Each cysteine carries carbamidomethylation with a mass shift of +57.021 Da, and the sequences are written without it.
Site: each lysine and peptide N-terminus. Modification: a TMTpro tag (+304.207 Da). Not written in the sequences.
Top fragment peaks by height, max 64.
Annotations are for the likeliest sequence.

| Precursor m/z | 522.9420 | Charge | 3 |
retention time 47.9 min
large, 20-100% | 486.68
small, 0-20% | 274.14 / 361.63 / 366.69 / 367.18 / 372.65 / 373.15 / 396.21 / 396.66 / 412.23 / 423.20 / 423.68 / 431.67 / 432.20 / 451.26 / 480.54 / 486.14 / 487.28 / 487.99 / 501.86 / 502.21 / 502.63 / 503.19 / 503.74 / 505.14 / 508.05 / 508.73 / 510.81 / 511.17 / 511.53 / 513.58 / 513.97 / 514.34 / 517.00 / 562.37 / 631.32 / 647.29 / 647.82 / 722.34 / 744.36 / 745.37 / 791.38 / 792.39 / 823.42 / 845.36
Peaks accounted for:
mz,ion
647.29,y5
744.36,y6 +P
372.65,y6(2+)
845.36,y7 +T
423.20,y7(2+)
503.19,y8(2+) +C
562.37,b3 +GTV
722.34,b4 +C
823.42,b5 +T
412.23,b5(2+)
745.37,y6+i
Top candidate: GTVCTPETIER - very likely, 90%
Mods: only the fixed ones
Chemical formula: C59[13C]7H112N16[15N]2O23S
Explained intensity: 21%
Cleavages seen: 4 of 10
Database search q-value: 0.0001
Source protein: Monomeric sarcosine oxidase (soxA, A0A291Q364)
Residues: 274-284

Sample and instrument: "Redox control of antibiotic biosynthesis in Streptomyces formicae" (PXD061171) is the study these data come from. The sample was sourced from Streptomyces formicae. Digestion: trypsin. Recorded with CID fragmentation (instrument: Orbitrap Eclipse). Fragment tolerance: 0.5 m/z.